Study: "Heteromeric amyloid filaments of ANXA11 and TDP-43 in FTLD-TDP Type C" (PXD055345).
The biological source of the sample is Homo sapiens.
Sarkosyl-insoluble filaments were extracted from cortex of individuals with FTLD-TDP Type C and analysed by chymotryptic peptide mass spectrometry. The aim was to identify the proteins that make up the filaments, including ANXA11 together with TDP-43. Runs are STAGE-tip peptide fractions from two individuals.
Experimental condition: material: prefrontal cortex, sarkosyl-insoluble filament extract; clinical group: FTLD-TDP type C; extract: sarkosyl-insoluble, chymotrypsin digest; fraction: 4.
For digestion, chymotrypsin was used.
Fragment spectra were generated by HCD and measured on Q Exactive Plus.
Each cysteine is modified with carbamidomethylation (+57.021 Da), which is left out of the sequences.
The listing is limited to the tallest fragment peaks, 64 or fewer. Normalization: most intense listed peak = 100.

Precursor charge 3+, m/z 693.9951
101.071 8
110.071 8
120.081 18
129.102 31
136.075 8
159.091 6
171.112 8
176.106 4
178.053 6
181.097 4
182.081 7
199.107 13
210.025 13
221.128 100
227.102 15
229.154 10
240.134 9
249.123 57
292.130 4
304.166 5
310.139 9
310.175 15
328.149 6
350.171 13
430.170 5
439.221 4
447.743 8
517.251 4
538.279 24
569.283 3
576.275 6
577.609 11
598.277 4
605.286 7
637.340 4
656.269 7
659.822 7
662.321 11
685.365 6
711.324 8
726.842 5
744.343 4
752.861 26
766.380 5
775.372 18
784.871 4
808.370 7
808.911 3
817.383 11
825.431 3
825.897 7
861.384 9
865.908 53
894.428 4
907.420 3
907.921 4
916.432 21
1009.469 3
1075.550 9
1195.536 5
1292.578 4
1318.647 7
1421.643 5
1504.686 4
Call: TFTPEWGADLRTEHEKY
ID confidence: high, 99%
Calculated mass: 2078.9698 Da
Backbone bonds with an ion: 9 of 16
Source protein: Asparaginyl-tRNA synthetase (NARS2, Q96I59)
Position in protein: 338-354
Observed mass: 2078.963 Da
Residues whose order the peaks leave open: T1-F2, E5-W6, G7-D9, L10-E13
Fragment matches: 110.071 is imm(H) | 120.081 is imm(F) | 136.075 is imm(Y) | 159.091 is imm(W) | 171.112 is int. TP-CO | 181.097 is int. TP-H2O | 182.081 is y1 | 199.107 is int. TP | 221.128 is a2 | 227.102 is int. PE | 249.123 is b2 | 310.139 is int. TPE-H2O | 310.175 is y2 | 328.149 is int. TPE | 350.171 is b3 | 430.170 is int. WGAD | 439.221 is y3 | 538.279 is y8²⁺ | 577.609 is y14³⁺ | 656.269 is int. PEWGAD | 659.822 is y11²⁺ | 752.861 is b13²⁺ | 808.370 is y13-H2O²⁺ | 817.383 is y13²⁺ | 865.908 is y14²⁺ | 907.420 is y15-H2O²⁺ | 907.921 is y15-NH3²⁺ | 916.432 is y15²⁺ | 1075.550 is y8 | 1318.647 is y11